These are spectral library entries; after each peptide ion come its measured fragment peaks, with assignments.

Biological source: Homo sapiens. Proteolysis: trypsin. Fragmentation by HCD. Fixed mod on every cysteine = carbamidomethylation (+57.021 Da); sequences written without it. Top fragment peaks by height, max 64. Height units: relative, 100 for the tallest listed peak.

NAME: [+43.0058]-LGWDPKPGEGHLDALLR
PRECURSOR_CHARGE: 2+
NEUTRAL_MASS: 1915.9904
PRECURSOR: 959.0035
mass/charge abundance label
110.0713 4 imm(H)
112.0870 2 imm(R-NH3)
129.1022 81 a1
130.0652 5
147.1125 3
155.0816 3 int PG
157.0971 5 b1
159.0915 34 imm(W)
171.1125 4
175.1188 23 y1
195.0763 3
213.0867 4 int DP
214.1194 2 b2
216.1129 4 int GW-CO
226.1548 77 int PK
244.1080 7 int GW
256.1650 4
273.1269 3
284.1238 5 int PGE
285.0874 5
288.2037 4 y2
302.1133 7 int WD
311.1706 2
341.1822 10 int DPK
343.1745 3
346.2077 4
355.1743 3
355.2344 6
357.1913 3
359.1357 8 int GWD
372.2039 2 a3
383.1711 3
402.1695 14
429.0890 4
450.2108 2
472.2189 8
472.3240 45 y4
478.2049 5 int PGEGH
515.2532 6
587.3495 11 y5
589.3202 7 y11^2+
591.2932 3
688.3046 2
700.4360 10 y6
701.8867 2 y13^2+
706.3161 6
777.3495 3
837.4962 6 y7
890.4397 5
894.5149 18 y8
914.5714 3
915.5892 16
931.4667 4
940.5867 2
941.5706 9
942.5570 3
1003.5255 4
1023.5601 3 y9
1080.5778 11 y10
1159.6143 3 y11-H2O
1160.6084 4 y11-NH3
1177.6317 100 y11
1305.7230 2 y12
1402.7816 12 y13
$$$$
Estimated confidence: very strong

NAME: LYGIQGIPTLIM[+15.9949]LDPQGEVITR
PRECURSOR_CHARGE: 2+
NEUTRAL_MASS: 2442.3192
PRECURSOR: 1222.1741
mass/charge abundance label
175.1185 6 y1
204.0869 4
242.1507 3 int IQ
249.1603 3 a2
276.1671 7 y2
277.1554 4 b2
284.1966 5
299.1718 17 int GIQ
334.1756 17 b3
356.1931 4 int GIQG
367.2349 5
389.2525 5 y3
395.2269 5
412.2553 6 int IQGI
419.2653 11 a4
425.2713 3
441.2827 6
447.2616 10 b4
462.2328 8 int YGIQ
469.2767 9
480.3181 4
488.3188 5 y4
502.2305 6
504.2832 7
515.3229 4
519.2570 4
530.2966 5
547.3246 5 a5
558.2969 5 b5-NH3
575.3193 8 b5
582.3596 12
587.3196 8
589.3679 4
604.3448 11 a6
614.3315 6 b6-H2O
615.3156 16 b6-NH3
617.3705 10 y5
632.3404 28 b6
643.3831 6
674.3807 4 y6
685.3934 3 int PTLIM[+15.9949]L
700.4034 10
717.4297 26 a7
727.4166 10 b7-H2O
745.4251 39 b7
800.4235 11
849.9590 14 y15^2+
899.4943 70 y8
943.5289 3 b9
999.0449 4 y18^2+
1014.5230 12 y9
1056.6031 5 b10
1127.6017 7 y10
1210.6663 5
1211.6450 3
1213.6344 3
1274.6440 14 y11
1324.7134 3
1387.7117 10 y12
1501.7968 3
1634.9159 30 y15-CH4SO
1698.9131 100 y15
1868.9998 6 y17
1870.0073 7 y17 iso1
$$$$
Estimated confidence: very strong

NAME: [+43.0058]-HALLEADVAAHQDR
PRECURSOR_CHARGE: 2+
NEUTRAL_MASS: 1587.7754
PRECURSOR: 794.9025
mass/charge abundance label
110.0716 57 imm(H)
120.0811 12
129.1026 7
153.0775 34 a1
158.0927 20 y1-NH3
175.1194 100 y1
181.0724 46 b1
181.1087 17 int AH-CO
191.1183 8
207.0881 14
209.1038 55 int AH
215.1397 8
219.1134 10
235.0831 13
252.1097 99 b2
254.1506 27
258.1092 7
260.1071 12
272.1612 13
290.1177 11
304.1776 22
305.1616 37
320.1727 48
322.1885 29
327.2035 23
337.1994 8 a3
345.1414 11
348.1678 39
361.1552 18
365.1943 34 b3
375.2075 9
376.1990 30
393.2261 7
398.2411 13
403.2018 10
418.2056 7 y3
435.2721 7
444.2945 32
446.2441 9
461.2518 8
474.2394 13
507.2406 7
538.2377 7 y4-NH3
555.2649 10 y4
564.2609 10
581.2876 10
626.3021 11 y5
697.3391 17 y6
716.3557 11
751.3965 36
760.3841 10
761.3661 7
777.4128 29
778.3945 42 y7-H2O
911.4370 15 y8
982.4728 33 y9
1094.5002 6
1111.5151 30 y10
1224.5997 24 y11
1225.6019 25 y11 iso1
1337.6851 11 y12
1338.6869 15 y12 iso1
1408.7260 6 y13
1409.7235 8 y13 iso1
$$$$
Estimated confidence: very strong